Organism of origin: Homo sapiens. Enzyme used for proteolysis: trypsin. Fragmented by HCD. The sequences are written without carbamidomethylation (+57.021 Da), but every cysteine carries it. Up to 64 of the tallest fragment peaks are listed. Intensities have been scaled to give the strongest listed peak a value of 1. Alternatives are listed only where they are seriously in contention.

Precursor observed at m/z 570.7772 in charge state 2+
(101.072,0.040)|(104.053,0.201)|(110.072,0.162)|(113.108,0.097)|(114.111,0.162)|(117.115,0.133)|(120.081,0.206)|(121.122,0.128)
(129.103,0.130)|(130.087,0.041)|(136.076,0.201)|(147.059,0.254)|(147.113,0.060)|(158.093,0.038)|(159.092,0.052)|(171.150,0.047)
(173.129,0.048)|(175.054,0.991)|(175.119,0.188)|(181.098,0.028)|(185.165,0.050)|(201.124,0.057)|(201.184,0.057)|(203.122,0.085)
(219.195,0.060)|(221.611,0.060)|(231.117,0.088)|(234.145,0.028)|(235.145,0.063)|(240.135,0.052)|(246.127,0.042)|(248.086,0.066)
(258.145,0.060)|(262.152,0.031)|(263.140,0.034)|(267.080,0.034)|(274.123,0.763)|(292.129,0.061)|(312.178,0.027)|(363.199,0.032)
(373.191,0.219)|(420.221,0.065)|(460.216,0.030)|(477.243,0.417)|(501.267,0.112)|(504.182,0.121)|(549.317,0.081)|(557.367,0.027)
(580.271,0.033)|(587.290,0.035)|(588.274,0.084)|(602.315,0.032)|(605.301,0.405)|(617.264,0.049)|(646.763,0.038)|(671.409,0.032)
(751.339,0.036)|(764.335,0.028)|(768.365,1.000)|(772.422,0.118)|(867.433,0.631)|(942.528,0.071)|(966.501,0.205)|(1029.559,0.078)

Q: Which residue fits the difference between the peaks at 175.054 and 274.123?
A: The gap equals 99.069 and corresponds to valine (V), which has a residue mass of 99.068.

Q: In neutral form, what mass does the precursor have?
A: 1139.540 Da = 2 × (m/z − 1.00728).

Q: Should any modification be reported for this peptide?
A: Yes, as follows: carbamylation on the N-terminus.

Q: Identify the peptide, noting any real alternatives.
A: {"(+43.01)-MVVYQGGTSR": "near certain, 99%"}

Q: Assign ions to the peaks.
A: y1 175.119 | y2 262.152 | y3 363.199 | y4 420.221 | y5 477.243 | y6 605.301 | y7 768.365 | y8 867.433 | y9 966.501 | b1 175.054 | b2 274.123 | b3 373.191 | y1-NH3 158.093 | y5-NH3 460.216 | y6-H2O 587.290 | y6-NH3 588.274 | y7-NH3 751.339 | a1 147.059 | a2 246.127 | VY-CO internal 235.145 | VY internal 263.140 | YQ internal 292.129 | immonium Q 101.072 | immonium M 104.053 | immonium Y 136.076

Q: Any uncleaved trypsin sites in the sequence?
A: Count: 0.

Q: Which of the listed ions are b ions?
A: b1, b2 and b3.

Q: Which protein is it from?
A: Villin-1 (VIL1, P09327), residues 496 to 505.